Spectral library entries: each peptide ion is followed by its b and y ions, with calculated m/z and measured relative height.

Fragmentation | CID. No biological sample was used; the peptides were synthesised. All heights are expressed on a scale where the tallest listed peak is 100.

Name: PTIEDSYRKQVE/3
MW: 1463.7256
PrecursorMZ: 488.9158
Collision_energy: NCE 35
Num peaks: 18
148.0604 1 y_1
199.1077 7 b_2
247.1288 3 y_2
312.1918 1 b_3
375.1874 2 y_3
411.7271 1 y_6^2
441.2344 4 b_4
455.2431 37 y_7^2
503.2824 3 y_4
512.7565 8 y_8^2
545.7800 3 b_9^2
556.2613 15 b_5
577.2778 24 y_9^2
609.8093 10 b_10^2
633.8199 67 y_10^2
659.3835 11 y_5
684.3437 100 y_11^2
909.4789 1 y_7

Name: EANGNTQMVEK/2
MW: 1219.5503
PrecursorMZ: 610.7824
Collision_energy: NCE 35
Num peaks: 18
201.0870 7 b_2
276.1554 75 y_2
315.1299 7 b_3
375.2238 68 y_3
486.1943 7 b_5
506.2643 82 y_4
510.7426 100 y_9^2
546.2611 11 y_10^2
587.2420 7 b_6
634.3229 61 y_5
715.3005 4 b_7
735.3705 93 y_6
846.3411 7 b_8
849.4135 32 y_7
906.4349 50 y_8
945.4095 14 b_9
1020.4778 25 y_9
1074.4520 14 b_10

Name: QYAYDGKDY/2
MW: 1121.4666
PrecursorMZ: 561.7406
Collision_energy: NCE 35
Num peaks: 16
182.0812 7 y_1
292.1292 7 b_2
297.1081 11 y_2
363.1663 7 b_3
380.6610 7 y_6^2
416.1796 11 y_7^2
425.2031 7 y_3
471.2036 14 b_8^2
482.2245 71 y_4
526.2296 7 b_4
597.2515 100 y_5
641.2566 7 b_5
760.3148 43 y_6
826.3730 4 b_7
831.3519 32 y_7
941.4000 4 b_8

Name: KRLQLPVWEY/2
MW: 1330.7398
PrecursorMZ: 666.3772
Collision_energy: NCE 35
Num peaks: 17
285.2033 3 b_2
311.1237 2 y_2
418.2793 2 b_7^2
497.2031 18 y_3
511.3189 22 b_8^2
526.3460 11 b_4
575.8402 100 b_9^2
596.2715 1 y_4
602.3297 2 y_9^2
639.4301 50 b_5
693.3243 25 y_5
736.4828 3 b_6
806.4083 5 y_6
835.5512 43 b_7
1021.6306 24 b_8
1150.6731 2 b_9
1203.6521 2 y_9

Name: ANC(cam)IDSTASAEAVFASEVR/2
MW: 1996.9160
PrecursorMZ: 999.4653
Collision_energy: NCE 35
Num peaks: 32
346.1180 3 b_3
403.2299 5 y_3
459.2020 2 b_4
490.2620 17 y_4
561.2991 29 y_5
574.2290 6 b_5
661.2610 2 b_6
708.3675 100 y_6
762.3087 5 b_7
770.3679 1 y_15^2
807.4359 28 y_7
833.3458 9 b_8
878.4730 34 y_8
906.9253 3 y_17^2
920.3778 5 b_9
963.9467 2 y_18^2
1007.5156 32 y_9
1078.5527 26 y_10
1120.4575 10 b_11
1165.5848 52 y_11
1191.4946 9 b_12
1236.6219 29 y_12
1290.5631 30 b_13
1337.6696 11 y_13
1424.7015 15 y_14
1437.6315 10 b_14
1508.6686 12 b_15
1539.7285 19 y_15
1595.7006 4 b_16
1652.8126 4 y_16
1724.7432 1 b_17
1823.8116 4 b_18

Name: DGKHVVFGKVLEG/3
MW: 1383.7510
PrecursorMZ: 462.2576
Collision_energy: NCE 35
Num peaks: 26
173.0557 2 b_2
205.0819 2 y_2
219.6084 4 b_4^2
269.1426 9 b_5^2
301.1506 3 b_3
318.6768 57 b_6^2
375.2133 21 y_7^2
392.2110 22 b_7^2
417.2344 2 y_4
420.7218 15 b_8^2
438.2096 13 b_4
474.2816 2 y_9^2
484.7693 3 b_9^2
534.3035 4 b_10^2
537.2780 46 b_5
542.8111 5 y_10^2
545.3293 9 y_5
590.8455 27 b_11^2
602.3508 34 y_6
606.8586 3 y_11^2
635.3693 3 y_12^2
636.3464 22 b_6
655.3668 11 b_12^2
749.4192 100 y_7
783.4148 1 b_7
848.4876 6 y_8

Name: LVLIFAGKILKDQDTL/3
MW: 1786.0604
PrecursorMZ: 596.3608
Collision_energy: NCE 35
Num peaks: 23
213.1598 7 b_2
326.2438 4 b_3
421.7786 1 b_8^2
439.3279 3 b_4
473.2662 1 y_8^2
478.3206 2 b_9^2
534.8626 3 b_10^2
537.3137 1 y_9^2
565.8244 3 y_10^2
586.3963 3 b_5
657.4334 2 b_6
674.8772 14 y_12^2
719.3570 3 y_6
720.4529 3 b_13^2
731.4192 14 y_13^2
777.9663 8 b_14^2
787.9612 100 y_14^2
828.4902 33 b_15^2
832.4411 1 y_7
837.4955 4 y_15^2
842.5499 2 b_8
955.6339 2 b_9
1068.7180 3 b_10

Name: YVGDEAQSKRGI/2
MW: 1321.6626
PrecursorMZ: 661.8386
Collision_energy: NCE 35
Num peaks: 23
263.1390 12 b_2
320.1605 2 b_3
345.2245 12 y_3
380.2272 3 y_7^2
435.1874 17 b_4
444.7485 14 y_8^2
473.3195 10 y_4
502.2620 7 y_9^2
530.7727 100 y_10^2
560.3515 26 y_5
564.2300 6 b_5
567.7805 14 b_10^2
580.3069 28 y_11^2
596.2913 19 b_11^2
635.2672 40 b_6
688.4100 17 y_6
759.4471 29 y_7
763.3257 3 b_7
850.3577 2 b_8
888.4897 38 y_8
978.4527 5 b_9
1003.5167 3 y_9
1060.5382 47 y_10